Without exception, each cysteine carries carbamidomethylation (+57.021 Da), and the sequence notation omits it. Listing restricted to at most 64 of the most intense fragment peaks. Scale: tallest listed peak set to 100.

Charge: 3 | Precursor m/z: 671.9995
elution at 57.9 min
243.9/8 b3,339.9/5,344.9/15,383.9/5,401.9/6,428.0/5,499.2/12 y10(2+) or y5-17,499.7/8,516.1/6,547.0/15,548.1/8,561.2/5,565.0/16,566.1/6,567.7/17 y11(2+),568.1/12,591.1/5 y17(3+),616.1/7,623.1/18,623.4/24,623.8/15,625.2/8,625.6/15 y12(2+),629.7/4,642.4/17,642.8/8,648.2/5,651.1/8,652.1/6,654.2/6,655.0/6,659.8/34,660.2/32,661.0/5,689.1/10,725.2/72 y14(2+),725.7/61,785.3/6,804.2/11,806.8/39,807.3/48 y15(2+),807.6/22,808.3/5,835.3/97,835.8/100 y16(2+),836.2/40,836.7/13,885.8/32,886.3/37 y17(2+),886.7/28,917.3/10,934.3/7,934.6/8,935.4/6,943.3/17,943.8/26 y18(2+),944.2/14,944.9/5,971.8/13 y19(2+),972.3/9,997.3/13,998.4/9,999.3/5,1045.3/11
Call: AGDTGYISDHPDIGVALNAK
Match probability: 0.99
Modified residues: none
Elemental formula: C87H136N24O31
Intensity explained: 31%
Backbone bonds with an ion: 8 of 19
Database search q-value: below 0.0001

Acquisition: The biological material was derived from Rhizobium cf. leguminosarum. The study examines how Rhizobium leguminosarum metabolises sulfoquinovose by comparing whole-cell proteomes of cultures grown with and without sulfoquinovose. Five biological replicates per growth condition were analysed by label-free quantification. Experimental condition: material: whole cell lysate; treatment: sulfoquinovose. The protease here was trypsin. Recorded with CID fragmentation (instrument: LTQ Orbitrap Elite). Fragments were measured at unit resolution, so match them within 0.5 m/z.